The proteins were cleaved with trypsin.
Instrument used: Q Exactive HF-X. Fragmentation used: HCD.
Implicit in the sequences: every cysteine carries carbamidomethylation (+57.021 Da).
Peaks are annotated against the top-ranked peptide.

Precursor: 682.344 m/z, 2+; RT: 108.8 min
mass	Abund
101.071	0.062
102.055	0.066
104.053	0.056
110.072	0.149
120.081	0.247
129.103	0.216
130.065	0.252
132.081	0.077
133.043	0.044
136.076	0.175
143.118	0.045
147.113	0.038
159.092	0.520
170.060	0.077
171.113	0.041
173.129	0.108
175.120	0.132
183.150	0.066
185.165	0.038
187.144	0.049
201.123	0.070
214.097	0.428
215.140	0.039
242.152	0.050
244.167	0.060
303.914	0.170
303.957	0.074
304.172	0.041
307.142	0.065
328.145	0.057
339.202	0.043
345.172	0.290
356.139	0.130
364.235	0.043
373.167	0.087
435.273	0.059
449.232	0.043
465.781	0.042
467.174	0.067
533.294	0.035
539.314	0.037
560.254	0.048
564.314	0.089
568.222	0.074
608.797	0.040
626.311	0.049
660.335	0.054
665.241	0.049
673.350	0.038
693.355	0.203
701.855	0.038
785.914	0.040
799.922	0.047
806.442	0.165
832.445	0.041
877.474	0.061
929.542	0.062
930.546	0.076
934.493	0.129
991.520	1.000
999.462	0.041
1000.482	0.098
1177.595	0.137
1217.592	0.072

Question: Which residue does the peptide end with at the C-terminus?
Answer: Arginine, R.

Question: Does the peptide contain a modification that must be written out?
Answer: None.

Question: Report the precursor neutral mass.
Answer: First m/z − 1.00728, then × 2: 1362.673 Da.

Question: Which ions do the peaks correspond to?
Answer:
175.120: y1
435.273: y3
564.314: y4
693.355: y5
806.442: y6
877.474: y7
934.493: y8
991.520: y9
1177.595: y10
373.167: b2
345.172: a2
673.350: precursor-H2O++
242.152: internal GAI
102.055: Imm-E
120.081: Imm-F
159.092: Imm-W

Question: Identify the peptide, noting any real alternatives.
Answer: WWGGAIEEFIR
Estimated probability: 99%

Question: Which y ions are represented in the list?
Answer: y1, y3, y4, y5, y6, y7, y8, y9 and y10.

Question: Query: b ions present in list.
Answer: b2.

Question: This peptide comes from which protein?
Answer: Phospholipase D1 (Pld1, Q9Z280), residues 318 to 328.

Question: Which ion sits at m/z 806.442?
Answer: m/z 806.442 is y6: the last 6 residues (IEEFIR), charge 1+.